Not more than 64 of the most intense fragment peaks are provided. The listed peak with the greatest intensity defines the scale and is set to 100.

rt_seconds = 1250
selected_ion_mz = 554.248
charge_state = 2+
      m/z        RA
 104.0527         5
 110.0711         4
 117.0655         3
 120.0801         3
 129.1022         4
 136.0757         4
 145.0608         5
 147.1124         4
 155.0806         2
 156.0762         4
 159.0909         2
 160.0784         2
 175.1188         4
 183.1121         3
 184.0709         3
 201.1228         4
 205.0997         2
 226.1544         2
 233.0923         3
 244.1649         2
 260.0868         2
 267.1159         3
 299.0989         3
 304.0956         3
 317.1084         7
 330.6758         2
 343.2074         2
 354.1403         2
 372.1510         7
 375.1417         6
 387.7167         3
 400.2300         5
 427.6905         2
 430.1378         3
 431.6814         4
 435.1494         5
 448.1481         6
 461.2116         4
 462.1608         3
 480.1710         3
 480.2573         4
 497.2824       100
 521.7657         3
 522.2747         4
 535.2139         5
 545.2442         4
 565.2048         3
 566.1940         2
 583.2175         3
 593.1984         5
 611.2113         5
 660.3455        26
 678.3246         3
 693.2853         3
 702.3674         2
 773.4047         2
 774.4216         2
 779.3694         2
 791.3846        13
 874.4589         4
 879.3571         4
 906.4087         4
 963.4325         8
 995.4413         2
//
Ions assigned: 104.0527 = immonium M, 117.0655 = a2, 136.0757 = immonium Y, 145.0608 = b2, 155.0806 = internal PG, 175.1188 = y1, 184.0709 = b3-H2O, 260.0868 = internal SGD, 299.0989 = b4-H2O, 304.0956 = internal GDM, 317.1084 = b4, 330.6758 = y6(2+), 343.2074 = y3, 400.2300 = y4, 430.1378 = b5-H2O, 448.1481 = b5, 480.2573 = y5-NH3, 497.2824 = y5, 545.2442 = prec-H2O(2+), 583.2175 = a6, 593.1984 = b6-H2O, 611.2113 = b6, 660.3455 = y6, 791.3846 = y7, 906.4087 = y8, 963.4325 = y9
Peptide matches: {"GSGDMYPGPAR": "99%"}
PTMs: none; Calculated monoisotopic mass: 1106.4815 Da; Matched intensity: 66%; Bond coverage: 8 of 10; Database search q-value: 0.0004

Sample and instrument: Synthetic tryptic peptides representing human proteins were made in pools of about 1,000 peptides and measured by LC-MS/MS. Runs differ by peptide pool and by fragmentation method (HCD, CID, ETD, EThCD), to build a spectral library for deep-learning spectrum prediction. Recorded for this sample: run type: standard; material: synthetic tryptic peptide pool. Acquisition: HCD on Orbitrap Fusion ETD. The sample consists of synthetic peptides.